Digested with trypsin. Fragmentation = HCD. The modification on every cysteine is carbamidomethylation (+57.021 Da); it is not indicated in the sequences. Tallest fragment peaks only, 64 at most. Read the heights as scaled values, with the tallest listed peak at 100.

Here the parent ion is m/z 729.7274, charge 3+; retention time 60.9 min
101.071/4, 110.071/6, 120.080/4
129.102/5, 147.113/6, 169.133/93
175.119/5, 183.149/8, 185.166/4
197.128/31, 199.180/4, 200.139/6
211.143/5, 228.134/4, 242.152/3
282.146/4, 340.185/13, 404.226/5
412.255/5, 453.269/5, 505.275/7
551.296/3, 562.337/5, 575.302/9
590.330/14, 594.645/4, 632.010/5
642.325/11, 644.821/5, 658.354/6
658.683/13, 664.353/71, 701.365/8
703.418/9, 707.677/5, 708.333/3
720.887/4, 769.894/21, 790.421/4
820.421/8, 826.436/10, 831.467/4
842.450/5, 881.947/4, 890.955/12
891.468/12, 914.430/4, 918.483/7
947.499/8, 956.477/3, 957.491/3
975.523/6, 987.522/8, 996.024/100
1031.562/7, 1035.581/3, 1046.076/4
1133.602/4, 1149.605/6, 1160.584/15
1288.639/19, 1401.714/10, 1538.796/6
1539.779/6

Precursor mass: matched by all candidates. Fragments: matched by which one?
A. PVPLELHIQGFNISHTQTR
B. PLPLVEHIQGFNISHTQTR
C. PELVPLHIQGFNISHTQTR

A, that is, PVPLELHIQGFNISHTQTR. Ion types: b and y; matched: 18 for A, 14 for B and 15 for C.

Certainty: very strong, 98%
Peak annotations: imm Q 101.071, imm H 110.071, imm F 120.080, a2 169.133, y1 175.119, int(PL-CO) 183.149, b2 197.128, int(NI-CO) 200.139, int(PL) 211.143, int(NI) 228.134, int(PLE) 340.185, y3 404.226, int(PLEL) 453.269, y4 505.275, int(PLELH) 590.330, y5 642.325, y11++ 644.821, b12-H2O++ 664.353, y12++ 701.365, int(PLELHI) 703.418, y13++ 769.894, y14++ 826.436, y7 842.450, y15-H2O++ 881.947, y15++ 890.955, y16++ 947.499, y8 956.477, y17-NH3++ 987.522, y17++ 996.024, y10 1160.584, y11 1288.639, y12 1401.714, y13 1538.796